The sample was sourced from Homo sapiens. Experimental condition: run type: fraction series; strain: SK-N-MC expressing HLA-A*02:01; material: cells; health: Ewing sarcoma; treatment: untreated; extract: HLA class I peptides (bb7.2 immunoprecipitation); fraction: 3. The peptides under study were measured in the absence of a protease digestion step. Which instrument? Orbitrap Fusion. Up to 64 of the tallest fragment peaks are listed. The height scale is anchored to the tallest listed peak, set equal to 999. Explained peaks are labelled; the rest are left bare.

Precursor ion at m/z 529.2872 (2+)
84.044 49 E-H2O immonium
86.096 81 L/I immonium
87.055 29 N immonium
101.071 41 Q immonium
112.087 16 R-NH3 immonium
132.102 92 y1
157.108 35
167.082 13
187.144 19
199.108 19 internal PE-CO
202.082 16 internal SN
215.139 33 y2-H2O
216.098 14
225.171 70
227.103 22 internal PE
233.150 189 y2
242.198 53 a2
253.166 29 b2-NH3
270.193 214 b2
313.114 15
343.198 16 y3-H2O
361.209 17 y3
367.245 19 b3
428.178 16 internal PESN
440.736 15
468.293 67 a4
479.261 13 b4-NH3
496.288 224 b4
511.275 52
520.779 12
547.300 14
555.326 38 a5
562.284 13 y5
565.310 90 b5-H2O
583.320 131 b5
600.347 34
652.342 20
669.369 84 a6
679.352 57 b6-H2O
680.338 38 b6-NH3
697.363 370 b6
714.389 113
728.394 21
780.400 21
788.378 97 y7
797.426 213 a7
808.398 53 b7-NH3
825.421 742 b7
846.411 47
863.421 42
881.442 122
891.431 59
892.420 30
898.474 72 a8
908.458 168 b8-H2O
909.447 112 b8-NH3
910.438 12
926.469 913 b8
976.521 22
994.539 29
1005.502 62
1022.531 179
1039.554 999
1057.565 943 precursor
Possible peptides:
1. RLPESNQTL (0.99)
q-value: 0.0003
Protein: Tubulin-specific chaperone D (TBCD, Q9BTW9)